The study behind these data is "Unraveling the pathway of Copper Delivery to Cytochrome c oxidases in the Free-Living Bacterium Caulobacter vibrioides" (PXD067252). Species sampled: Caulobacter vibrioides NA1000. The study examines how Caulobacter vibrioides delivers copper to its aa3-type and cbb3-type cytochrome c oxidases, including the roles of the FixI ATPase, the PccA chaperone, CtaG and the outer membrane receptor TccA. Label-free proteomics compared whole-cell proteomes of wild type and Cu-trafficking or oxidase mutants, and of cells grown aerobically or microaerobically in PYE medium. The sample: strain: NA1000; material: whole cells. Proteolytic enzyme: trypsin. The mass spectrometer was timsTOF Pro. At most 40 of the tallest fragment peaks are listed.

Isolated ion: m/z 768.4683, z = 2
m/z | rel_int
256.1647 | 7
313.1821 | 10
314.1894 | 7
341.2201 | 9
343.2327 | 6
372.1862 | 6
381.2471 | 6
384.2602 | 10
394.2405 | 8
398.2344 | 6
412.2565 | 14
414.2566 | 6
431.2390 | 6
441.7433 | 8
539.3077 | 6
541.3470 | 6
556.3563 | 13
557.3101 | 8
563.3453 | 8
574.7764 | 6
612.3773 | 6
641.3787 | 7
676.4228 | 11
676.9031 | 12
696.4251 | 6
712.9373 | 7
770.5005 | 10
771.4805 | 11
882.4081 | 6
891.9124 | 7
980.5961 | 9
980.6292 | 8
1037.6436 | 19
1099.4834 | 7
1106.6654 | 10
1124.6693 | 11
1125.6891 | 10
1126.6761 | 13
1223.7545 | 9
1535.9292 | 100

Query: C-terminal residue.
Lysine, symbol K.

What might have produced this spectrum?
LAAGVSGPILTGRPVK - 99%

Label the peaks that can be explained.
256.1647 = b3 | 313.1821 = b4 | 343.2327 = y3 | 381.2471 = int GPIL | 384.2602 = a5 | 394.2405 = b5-H2O | 412.2565 = b5 | 556.3563 = y5 | 612.3773 = y12 2+ | 770.5005 = y7 | 980.5961 = b11 | 980.6292 = y9 | 1037.6436 = y10 | 1106.6654 = y11-H2O | 1124.6693 = y11 | 1223.7545 = y12 | 1535.9292 = prec

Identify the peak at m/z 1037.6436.
Ion y10 is the peak at m/z 1037.6436: the last 10 residues (GPILTGRPVK), charge 1+.

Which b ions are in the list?
b3, b4, b5 and b11.

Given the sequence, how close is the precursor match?
Computed m/z 768.4670, giving +1.6 ppm error.

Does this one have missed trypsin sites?
Zero.